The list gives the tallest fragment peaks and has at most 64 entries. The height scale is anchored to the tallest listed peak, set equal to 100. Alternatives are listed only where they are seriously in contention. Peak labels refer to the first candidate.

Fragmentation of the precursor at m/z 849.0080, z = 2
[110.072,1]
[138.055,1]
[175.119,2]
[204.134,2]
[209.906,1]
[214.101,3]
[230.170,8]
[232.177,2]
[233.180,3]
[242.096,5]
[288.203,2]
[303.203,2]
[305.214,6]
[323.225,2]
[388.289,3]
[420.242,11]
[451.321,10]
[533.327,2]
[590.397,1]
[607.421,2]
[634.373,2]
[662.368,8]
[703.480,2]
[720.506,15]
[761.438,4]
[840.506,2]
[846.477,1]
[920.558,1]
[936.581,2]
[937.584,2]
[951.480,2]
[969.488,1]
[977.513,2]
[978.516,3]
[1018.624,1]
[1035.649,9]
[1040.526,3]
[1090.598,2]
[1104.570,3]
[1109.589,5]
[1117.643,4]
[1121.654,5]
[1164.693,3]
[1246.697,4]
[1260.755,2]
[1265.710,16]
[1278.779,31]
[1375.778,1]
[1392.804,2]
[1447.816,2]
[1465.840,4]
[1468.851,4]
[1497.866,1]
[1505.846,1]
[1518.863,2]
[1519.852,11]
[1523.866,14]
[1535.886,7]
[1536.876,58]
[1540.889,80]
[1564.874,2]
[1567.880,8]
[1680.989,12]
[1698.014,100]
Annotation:
mz,ion
305.21,tag ion
420.24,b(1)
451.32,y(1)
533.33,b(2)
590.40,y(2)-NH3
607.42,y(2)
634.37,a(3)
662.37,b(3)
703.48,y(3)-NH3
720.51,y(3)
761.44,b(4)
936.58,y(5)
937.58,y(5) isotope
977.51,b(6)
1018.62,y(6)-NH3
1035.65,y(6)
1090.60,b(7)
1164.69,y(7)
1246.70,b(8)
1260.76,y(8)-NH3
Proposed peptide: (tmtpro)-DLEVSEIRK(tmtpro)
Est. probability: 0.99
Chemical formula: C62[13C]14H131N15[15N]4O23; Theoretical neutral mass: 1696.0016 Da; Mass error: -0.1 ppm; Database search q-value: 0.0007; Protein: Titin (TTN, Q8WZ42); Residues: 18242-18250; Taxon: Homo sapiens; Observed mass: 1696.001 Da

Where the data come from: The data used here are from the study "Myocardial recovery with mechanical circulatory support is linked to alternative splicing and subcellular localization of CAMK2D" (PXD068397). The sample comes from Homo sapiens. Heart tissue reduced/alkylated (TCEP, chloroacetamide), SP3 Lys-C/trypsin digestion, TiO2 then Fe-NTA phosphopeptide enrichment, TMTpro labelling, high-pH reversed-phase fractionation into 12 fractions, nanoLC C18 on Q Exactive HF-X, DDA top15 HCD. Enzymatic digestion was performed using trypsin. Spectrometer: Q Exactive HF-X. Fragment m/z values are singly charged equivalents where a charge could be assigned, and as recorded otherwise.